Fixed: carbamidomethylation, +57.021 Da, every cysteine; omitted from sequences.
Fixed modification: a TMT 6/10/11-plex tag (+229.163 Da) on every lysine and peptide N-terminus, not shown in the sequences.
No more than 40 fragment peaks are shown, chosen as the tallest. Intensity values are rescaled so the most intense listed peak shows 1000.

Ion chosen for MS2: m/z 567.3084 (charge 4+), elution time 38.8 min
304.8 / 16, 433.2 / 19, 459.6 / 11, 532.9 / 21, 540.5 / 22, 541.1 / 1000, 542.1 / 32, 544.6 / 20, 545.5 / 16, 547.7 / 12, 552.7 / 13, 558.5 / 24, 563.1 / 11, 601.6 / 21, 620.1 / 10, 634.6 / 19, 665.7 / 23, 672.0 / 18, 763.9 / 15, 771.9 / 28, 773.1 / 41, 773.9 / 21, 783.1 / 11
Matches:
- HLQISQEIGDRNGELTAR 0.90
Modified residues: only the fixed ones
Monoisotopic mass: 2265.2028 Da
Precursor mass error: +0.7 ppm
Cleavages seen: 3 of 17
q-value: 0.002
Species: Mus musculus
Order taken from the database: H1-Q6, I8-N12, G13-R18
Ion assignments: 541.1 is b12+++ | 601.6 is y11++ | 665.7 is y12++

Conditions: Sampled organism(s): Mus musculus. For digestion, trypsin was used. Fragment ions were generated by CID. MS2 resolution: low (0.5 m/z tolerance).